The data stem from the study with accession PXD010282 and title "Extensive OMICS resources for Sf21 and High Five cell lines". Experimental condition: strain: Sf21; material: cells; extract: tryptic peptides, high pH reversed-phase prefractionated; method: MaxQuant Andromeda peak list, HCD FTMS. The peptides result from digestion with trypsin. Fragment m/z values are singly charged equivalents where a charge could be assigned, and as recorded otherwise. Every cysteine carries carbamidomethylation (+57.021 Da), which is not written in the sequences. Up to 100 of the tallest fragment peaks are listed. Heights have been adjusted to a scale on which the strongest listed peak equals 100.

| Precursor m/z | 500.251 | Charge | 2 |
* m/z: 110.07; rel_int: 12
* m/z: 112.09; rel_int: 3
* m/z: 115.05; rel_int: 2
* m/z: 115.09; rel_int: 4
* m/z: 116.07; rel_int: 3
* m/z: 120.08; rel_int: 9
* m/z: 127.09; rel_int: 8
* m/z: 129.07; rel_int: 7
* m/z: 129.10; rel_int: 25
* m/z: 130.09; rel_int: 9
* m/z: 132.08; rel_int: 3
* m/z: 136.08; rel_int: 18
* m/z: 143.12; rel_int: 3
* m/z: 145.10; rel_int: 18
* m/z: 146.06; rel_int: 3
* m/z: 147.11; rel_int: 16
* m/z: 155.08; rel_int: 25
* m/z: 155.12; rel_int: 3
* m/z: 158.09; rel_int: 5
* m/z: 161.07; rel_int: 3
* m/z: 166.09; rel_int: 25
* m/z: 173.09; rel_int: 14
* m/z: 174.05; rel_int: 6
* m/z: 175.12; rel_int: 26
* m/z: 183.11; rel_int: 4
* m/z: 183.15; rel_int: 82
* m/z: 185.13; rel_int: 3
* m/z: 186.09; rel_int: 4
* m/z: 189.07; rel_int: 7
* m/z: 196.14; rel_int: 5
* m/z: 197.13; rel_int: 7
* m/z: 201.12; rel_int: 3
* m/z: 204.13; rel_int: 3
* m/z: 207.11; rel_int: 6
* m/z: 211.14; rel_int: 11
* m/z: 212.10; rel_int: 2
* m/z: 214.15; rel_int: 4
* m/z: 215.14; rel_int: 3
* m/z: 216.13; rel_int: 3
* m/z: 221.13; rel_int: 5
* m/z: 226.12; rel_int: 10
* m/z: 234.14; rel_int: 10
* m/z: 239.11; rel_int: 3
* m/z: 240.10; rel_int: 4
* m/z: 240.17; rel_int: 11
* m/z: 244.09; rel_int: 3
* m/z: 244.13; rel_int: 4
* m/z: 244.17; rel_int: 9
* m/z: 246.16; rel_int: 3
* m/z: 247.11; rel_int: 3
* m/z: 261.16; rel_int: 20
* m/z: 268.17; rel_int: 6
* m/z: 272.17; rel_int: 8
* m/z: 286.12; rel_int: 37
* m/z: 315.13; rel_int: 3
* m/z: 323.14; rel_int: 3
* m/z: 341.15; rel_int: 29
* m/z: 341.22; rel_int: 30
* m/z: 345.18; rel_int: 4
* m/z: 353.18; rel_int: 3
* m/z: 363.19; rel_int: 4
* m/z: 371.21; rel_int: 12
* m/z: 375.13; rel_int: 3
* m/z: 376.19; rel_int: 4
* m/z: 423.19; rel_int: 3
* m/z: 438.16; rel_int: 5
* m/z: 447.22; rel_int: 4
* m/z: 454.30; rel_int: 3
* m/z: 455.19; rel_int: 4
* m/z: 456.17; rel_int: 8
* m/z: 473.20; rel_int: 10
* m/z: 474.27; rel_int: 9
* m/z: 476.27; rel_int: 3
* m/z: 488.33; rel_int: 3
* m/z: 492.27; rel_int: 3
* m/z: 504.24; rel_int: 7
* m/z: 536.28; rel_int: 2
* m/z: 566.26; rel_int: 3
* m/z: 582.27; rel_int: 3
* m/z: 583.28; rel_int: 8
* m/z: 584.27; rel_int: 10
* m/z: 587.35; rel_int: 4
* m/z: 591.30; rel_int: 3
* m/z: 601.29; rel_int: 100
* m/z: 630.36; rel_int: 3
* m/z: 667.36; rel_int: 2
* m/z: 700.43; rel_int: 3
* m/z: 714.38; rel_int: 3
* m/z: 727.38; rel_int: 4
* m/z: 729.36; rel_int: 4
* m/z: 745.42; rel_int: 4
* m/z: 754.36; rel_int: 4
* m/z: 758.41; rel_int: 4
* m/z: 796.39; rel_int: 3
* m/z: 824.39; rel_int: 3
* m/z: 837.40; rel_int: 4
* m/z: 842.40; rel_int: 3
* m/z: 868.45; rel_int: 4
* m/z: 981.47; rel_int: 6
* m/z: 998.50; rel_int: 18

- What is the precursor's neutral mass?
  The expression (m/z − 1.00728) × 2 evaluates to 998.487 Da.

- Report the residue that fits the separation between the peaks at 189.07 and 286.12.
  Observed 97.05, residue mass 97.05, matched to proline (P).

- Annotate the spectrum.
  y1 147.11 | y2 261.16 | y3 376.19 | y4 447.22 | y5 504.24 | y6 601.29 | y7 714.38 | y9 868.45 | b2 189.07 | b3 286.12 | y1-18 129.10 | y1-17 130.09 | y2-17 244.13 | y6-18 583.28 | y6-17 584.27 | a2 161.07 | int. PGA 226.12 | int. GAD 244.09 | int. GPI 268.17 | int. PGAD 341.15 | int. PGADN 455.19

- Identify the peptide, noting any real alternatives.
  MGPIPGADNK [0.99]

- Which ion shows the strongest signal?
  The ion observed at m/z 601.29 is y6. It represents the last 6 residues (PGADNK), charge 1+.